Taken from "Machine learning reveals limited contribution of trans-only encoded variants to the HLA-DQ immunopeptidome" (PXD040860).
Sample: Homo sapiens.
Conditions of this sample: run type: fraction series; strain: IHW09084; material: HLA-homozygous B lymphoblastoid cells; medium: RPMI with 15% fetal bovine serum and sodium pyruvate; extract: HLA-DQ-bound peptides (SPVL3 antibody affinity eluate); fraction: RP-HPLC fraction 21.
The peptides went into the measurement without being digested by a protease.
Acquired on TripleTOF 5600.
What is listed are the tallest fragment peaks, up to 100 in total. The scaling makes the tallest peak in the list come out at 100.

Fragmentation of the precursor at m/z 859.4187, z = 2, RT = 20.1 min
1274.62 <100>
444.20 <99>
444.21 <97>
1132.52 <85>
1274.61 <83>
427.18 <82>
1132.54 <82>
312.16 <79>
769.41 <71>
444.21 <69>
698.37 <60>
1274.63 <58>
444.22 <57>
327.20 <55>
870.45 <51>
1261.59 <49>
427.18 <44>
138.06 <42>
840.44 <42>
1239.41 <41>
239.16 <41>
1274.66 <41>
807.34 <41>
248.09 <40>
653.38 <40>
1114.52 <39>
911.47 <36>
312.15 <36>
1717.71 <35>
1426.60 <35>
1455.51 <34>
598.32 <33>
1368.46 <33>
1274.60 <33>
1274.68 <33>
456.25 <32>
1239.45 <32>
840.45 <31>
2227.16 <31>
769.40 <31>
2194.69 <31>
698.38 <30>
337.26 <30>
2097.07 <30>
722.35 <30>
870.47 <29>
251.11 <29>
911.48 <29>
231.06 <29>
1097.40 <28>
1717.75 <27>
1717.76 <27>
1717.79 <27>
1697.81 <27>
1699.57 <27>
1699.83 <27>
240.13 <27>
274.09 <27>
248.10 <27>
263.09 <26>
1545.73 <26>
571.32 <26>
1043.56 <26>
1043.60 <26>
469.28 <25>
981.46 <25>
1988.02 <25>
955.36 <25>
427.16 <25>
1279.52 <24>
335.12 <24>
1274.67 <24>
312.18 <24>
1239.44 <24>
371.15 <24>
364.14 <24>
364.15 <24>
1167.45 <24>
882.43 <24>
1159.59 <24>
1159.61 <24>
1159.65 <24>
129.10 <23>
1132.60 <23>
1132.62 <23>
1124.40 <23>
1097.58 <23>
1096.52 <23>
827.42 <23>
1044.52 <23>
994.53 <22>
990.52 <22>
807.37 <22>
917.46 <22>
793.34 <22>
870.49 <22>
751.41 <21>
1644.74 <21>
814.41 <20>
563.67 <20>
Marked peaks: 248.09: y2, 444.21: y4, 807.34: y7, 240.13: b3, 469.28: b5, 598.32: b6, 840.45: b8, 911.48: b9, 456.25: b9++, 1159.61: b11, 1274.62: b12, 231.06: y2-NH3, 427.18: y4-NH3, 994.53: b10-H2O
Leading candidate: AAPTKEELATFDPVDN
Certainty: 99%
Modifications: none; Chemical formula: C75H116N18O28; Share of listed intensity explained: 17%; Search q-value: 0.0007; From protein: Apolipoprotein M (APOM, O95445); Taxon: Homo sapiens; Precursor neutral mass: 1716.823 Da; Residues the ladder does not order: A1-P3, T4-K5, E7-L8, T10-F11, P13-V14, D15-N16